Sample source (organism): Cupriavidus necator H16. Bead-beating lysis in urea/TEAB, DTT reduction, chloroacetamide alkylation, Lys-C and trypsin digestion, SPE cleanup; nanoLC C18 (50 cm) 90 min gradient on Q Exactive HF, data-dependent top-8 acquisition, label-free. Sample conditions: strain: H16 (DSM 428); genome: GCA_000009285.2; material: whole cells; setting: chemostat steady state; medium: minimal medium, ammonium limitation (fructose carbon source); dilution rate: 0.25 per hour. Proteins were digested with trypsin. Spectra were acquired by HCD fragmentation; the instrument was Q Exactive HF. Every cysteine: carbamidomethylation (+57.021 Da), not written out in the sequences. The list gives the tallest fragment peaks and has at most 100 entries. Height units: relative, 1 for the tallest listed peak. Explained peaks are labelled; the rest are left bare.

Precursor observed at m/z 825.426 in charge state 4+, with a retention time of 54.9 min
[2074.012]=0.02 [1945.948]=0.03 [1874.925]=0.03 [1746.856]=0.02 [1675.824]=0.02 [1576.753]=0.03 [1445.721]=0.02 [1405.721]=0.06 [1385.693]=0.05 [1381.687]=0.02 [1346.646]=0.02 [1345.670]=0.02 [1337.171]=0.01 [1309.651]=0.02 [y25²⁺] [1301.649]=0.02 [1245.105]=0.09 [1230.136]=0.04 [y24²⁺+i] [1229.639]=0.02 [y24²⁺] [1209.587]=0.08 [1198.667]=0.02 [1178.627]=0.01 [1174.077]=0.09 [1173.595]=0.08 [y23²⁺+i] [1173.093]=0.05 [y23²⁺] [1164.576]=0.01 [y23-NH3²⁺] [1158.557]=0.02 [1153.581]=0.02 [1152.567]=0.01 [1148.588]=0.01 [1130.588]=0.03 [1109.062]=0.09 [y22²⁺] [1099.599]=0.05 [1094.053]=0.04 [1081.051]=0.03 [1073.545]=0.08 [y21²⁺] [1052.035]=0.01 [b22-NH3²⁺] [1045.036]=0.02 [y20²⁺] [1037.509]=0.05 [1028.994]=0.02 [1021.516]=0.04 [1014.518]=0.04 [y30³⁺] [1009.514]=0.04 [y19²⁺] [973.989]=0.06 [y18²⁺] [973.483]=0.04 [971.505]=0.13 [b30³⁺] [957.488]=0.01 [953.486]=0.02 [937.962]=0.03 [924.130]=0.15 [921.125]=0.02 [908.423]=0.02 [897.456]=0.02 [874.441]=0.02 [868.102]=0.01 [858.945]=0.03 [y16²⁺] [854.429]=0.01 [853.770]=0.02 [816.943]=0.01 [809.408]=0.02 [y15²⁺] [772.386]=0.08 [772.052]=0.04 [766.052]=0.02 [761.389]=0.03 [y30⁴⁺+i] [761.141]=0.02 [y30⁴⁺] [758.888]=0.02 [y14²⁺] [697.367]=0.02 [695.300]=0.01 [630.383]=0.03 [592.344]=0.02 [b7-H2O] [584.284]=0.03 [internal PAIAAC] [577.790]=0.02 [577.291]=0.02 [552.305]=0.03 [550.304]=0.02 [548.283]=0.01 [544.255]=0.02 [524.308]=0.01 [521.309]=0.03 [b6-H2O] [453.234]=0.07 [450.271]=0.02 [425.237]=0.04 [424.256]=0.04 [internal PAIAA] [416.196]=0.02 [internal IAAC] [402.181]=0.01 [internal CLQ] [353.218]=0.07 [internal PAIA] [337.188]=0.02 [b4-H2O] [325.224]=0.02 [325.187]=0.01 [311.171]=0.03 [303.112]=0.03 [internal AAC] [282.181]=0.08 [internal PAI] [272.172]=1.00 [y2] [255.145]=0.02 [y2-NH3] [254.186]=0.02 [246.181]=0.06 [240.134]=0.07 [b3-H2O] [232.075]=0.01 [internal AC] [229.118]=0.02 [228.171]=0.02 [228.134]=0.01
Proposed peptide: ASVPAIAACLQAGAAVMVTSHLGRPQEGAPDPR (highly likely)
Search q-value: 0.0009
Observed mass: 3297.675 Da
Order taken from the database: A1-V3, P4-A8, V16-M17, S20-P30, P32-R33